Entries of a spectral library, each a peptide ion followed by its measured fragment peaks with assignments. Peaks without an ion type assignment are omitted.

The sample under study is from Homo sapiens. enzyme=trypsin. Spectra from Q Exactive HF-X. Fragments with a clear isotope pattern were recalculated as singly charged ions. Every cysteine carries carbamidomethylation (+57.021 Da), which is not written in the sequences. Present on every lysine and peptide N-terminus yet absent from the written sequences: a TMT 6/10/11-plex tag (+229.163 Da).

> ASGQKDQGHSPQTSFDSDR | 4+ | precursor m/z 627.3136
    Ion at 101.0711, int. 6 (immonium Q)
    Ion at 110.0715, int. 62 (immonium H)
    Ion at 112.0872, int. 4 (immonium R-NH3)
    Ion at 120.0810, int. 6 (immonium F)
    Ion at 158.0929, int. 6 (y1-NH3)
    Ion at 175.1194, int. 39 (y1)
    Ion at 198.1242, int. 5 (internal-PQ-CO)
    Ion at 226.1193, int. 15 (internal-PQ)
    Ion at 230.1709, int. 35 (tag ion)
    Ion at 301.2081, int. 6 (b1)
    Ion at 377.1790, int. 36 (y3)
    Ion at 388.2398, int. 4 (b2)
    Ion at 492.2064, int. 8 (y4)
    Ion at 639.2749, int. 9 (y5)
    Ion at 726.3071, int. 21 (y6)
    Ion at 827.3554, int. 37 (y7)
    Ion at 902.5853, int. 5 (a5)
    Ion at 930.5798, int. 9 (b5)
    Ion at 938.3878, int. 13 (y8-NH3)
    Ion at 955.4148, int. 11 (y8)
    Ion at 1035.4480, int. 6 (y9-NH3)
    Ion at 1045.6071, int. 72 (b6)
    Ion at 1052.4677, int. 38 (y9)
    Ion at 1139.4996, int. 6 (y10)
    Ion at 1145.6752, int. 7 (a7)
    Ion at 1173.6654, int. 41 (b7)
    Ion at 1202.6962, int. 13 (a8)
    Ion at 1230.6877, int. 100 (b8)
    Ion at 1339.7517, int. 64 (a9)
    Ion at 1367.7478, int. 34 (b9)
    Ion at 1426.7834, int. 26 (a10)
    Ion at 1436.7681, int. 18 (b10-H2O)
    Ion at 1454.7784, int. 32 (b10)
    Ion at 1533.8254, int. 4 (b11-H2O)
    Ion at 1551.8315, int. 7 (b11)
    Ion at 1679.8900, int. 5 (b12)
Confidence in the match: 99%